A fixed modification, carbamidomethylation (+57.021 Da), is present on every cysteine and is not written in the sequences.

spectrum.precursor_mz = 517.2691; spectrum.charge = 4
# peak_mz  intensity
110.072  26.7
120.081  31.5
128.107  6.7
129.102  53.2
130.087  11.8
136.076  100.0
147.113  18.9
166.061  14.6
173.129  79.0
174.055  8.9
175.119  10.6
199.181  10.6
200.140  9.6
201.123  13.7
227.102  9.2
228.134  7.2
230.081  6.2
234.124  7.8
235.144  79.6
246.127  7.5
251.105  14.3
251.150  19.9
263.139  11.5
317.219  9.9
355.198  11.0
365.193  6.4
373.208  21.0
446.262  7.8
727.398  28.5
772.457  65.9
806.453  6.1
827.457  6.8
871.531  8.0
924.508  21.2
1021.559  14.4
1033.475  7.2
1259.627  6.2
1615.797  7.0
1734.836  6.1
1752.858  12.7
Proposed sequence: SIIHNLEDW(+31.99)AKPEKPEK (35%) or anything else (65%)
Measured neutral mass: 2065.047 Da
Peak assignments: 147.113 (y1), 373.208 (y3), 727.398 (y6), 1259.627 (y10), 1615.797 (y13), 1752.858 (y14), 201.123 (b2), 129.102 (y1-H2O), 130.087 (y1-NH3), 355.198 (y3-H2O), 1734.836 (y14-H2O), 173.129 (a2), 365.193 (int(IHN)), 110.072 (H immonium)

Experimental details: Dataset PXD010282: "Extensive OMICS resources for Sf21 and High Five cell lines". Organisms in this study: Spodoptera frugiperda and Trichoplusia ni. Sample conditions: strain: Sf21; material: cells; extract: tryptic peptides, high pH reversed-phase prefractionated; method: MaxQuant Andromeda peak list, HCD FTMS. Proteolysis was carried out with trypsin. These are deconvoluted peaks, so an ion of higher charge, the precursor included, can appear at its 1+ m/z.